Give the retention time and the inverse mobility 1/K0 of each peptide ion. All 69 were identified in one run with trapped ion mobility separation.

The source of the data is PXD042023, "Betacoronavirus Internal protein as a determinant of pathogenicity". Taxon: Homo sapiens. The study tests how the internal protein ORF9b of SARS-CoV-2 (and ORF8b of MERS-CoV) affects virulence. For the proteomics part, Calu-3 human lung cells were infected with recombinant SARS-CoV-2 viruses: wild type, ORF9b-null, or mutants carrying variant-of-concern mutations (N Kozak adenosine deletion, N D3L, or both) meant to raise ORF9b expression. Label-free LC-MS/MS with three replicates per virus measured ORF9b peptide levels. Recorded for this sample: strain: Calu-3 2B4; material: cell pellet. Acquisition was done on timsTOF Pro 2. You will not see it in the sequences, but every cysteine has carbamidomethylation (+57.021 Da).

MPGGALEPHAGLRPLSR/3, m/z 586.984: 27.8 min, 1/K0 0.885
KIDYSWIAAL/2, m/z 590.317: 49.3 min, 1/K0 0.898
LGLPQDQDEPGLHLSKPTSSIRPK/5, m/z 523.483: 30.7 min, 1/K0 0.829
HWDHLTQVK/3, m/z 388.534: 14.9 min, 1/K0 0.749
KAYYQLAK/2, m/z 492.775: 13.7 min, 1/K0 0.842
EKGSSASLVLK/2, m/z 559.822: 15.3 min, 1/K0 0.858
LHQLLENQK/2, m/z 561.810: 13.5 min, 1/K0 0.873
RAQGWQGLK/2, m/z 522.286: 13.6 min, 1/K0 0.842
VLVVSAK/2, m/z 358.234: 16.7 min, 1/K0 0.727
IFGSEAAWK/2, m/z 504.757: 30.6 min, 1/K0 0.819
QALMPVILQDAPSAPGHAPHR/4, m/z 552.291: 36.8 min, 1/K0 0.875
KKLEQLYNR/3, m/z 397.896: 11.4 min, 1/K0 0.738
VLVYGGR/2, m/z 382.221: 18.0 min, 1/K0 0.756
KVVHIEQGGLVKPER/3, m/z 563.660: 16.0 min, 1/K0 0.864
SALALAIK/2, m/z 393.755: 29.9 min, 1/K0 0.757
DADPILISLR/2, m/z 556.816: 43.3 min, 1/K0 0.873
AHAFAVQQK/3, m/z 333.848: 9.2 min, 1/K0 0.681
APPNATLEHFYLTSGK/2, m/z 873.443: 34.6 min, 1/K0 1.159
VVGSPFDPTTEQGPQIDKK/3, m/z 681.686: 30.8 min, 1/K0 0.907
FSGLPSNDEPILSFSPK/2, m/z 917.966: 45.6 min, 1/K0 1.121
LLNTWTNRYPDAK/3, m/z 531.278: 27.7 min, 1/K0 0.776
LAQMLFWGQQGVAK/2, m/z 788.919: 43.5 min, 1/K0 1.040
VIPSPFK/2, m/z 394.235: 28.3 min, 1/K0 0.746
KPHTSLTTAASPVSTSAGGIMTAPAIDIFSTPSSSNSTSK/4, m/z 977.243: 43.9 min, 1/K0 0.994
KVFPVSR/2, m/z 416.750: 13.9 min, 1/K0 0.772
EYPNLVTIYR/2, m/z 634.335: 39.3 min, 1/K0 0.924
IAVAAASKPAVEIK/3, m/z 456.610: 24.7 min, 1/K0 0.837
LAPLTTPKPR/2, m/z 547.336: 18.8 min, 1/K0 0.895
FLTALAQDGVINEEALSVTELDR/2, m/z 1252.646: 51.2 min, 1/K0 1.325
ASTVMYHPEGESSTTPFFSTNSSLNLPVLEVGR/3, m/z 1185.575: 50.0 min, 1/K0 1.121
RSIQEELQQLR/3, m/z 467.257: 31.4 min, 1/K0 0.772
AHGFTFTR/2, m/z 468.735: 16.8 min, 1/K0 0.812
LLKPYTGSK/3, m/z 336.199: 13.4 min, 1/K0 0.725
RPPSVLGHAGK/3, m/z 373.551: 9.7 min, 1/K0 0.725
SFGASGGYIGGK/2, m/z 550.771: 22.7 min, 1/K0 0.853
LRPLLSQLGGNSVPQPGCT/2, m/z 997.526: 40.7 min, 1/K0 1.176
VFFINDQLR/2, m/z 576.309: 40.4 min, 1/K0 0.894
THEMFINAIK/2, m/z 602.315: 27.7 min, 1/K0 0.913
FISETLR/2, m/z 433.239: 24.1 min, 1/K0 0.790
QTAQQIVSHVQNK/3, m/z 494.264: 17.3 min, 1/K0 0.798
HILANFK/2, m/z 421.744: 18.0 min, 1/K0 0.820
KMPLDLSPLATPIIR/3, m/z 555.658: 46.0 min, 1/K0 0.815
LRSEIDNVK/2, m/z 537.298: 13.4 min, 1/K0 0.872
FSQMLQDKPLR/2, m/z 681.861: 24.7 min, 1/K0 0.970
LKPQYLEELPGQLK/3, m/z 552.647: 37.0 min, 1/K0 0.779
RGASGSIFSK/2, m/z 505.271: 11.7 min, 1/K0 0.823
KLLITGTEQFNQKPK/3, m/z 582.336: 23.5 min, 1/K0 0.883
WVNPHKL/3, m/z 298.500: 16.4 min, 1/K0 0.686
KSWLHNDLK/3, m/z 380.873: 14.6 min, 1/K0 0.726
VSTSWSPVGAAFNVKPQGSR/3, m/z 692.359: 37.6 min, 1/K0 0.886
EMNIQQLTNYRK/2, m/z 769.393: 29.5 min, 1/K0 1.032
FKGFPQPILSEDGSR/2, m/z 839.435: 35.9 min, 1/K0 1.064
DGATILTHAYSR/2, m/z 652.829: 25.3 min, 1/K0 0.979
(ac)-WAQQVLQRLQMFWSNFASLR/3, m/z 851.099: 52.4 min, 1/K0 1.047
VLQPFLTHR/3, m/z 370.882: 26.1 min, 1/K0 0.725
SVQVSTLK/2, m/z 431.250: 16.4 min, 1/K0 0.786
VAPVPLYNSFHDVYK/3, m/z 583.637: 39.0 min, 1/K0 0.888
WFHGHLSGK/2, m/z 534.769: 13.0 min, 1/K0 0.855
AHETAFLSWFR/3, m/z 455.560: 43.0 min, 1/K0 0.738
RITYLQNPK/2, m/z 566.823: 15.7 min, 1/K0 0.897
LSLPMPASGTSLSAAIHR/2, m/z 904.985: 41.1 min, 1/K0 1.153
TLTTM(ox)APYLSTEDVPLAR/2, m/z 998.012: 42.1 min, 1/K0 1.161
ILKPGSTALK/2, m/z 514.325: 16.1 min, 1/K0 0.863
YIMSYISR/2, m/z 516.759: 31.6 min, 1/K0 0.834
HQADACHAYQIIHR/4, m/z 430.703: 16.1 min, 1/K0 0.745
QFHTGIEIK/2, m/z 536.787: 21.8 min, 1/K0 0.859
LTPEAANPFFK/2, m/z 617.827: 38.1 min, 1/K0 0.921
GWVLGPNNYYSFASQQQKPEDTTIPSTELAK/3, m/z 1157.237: 44.3 min, 1/K0 1.112
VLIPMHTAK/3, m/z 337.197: 20.5 min, 1/K0 0.718